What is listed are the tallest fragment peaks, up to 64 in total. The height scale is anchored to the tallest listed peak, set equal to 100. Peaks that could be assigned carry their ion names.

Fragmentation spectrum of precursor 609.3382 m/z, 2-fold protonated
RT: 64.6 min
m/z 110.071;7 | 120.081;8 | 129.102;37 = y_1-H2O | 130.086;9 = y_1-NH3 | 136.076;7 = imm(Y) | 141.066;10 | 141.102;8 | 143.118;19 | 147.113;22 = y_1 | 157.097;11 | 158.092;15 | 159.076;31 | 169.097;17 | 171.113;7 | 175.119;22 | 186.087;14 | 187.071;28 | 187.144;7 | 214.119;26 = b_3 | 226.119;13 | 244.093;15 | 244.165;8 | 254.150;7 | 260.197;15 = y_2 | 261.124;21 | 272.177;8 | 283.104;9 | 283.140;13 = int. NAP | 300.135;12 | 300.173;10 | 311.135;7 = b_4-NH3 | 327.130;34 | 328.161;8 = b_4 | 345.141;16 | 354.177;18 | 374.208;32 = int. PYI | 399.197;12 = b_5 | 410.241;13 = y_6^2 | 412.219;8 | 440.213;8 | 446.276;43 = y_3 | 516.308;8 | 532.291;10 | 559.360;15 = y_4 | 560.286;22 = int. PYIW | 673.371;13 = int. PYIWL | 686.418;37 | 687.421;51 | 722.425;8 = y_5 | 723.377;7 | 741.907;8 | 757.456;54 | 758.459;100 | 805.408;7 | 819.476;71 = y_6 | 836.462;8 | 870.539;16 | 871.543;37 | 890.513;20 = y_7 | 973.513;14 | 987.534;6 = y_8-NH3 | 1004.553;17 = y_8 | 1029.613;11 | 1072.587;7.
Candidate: GGVNAPYIWLK
Chance of being right: 99%
Elemental formula: C59H88N14O14
Monoisotopic mass: 1216.6604 Da
Mass error: +1.2 ppm
Intensity explained: 35%
Backbone bonds with an ion: 8 of 10
Species: Dehalobacter restrictus
Measured neutral mass: 1216.662 Da
Specificity: one end was not made by the enzyme
Residues the ladder does not order: G1-V3

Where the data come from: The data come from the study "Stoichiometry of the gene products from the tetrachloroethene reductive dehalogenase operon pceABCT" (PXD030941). Taxonomy: Dehalobacter restrictus. Proteolysis was carried out with trypsin. Instrument and fragmentation method: Orbitrap Exploris 480, HCD.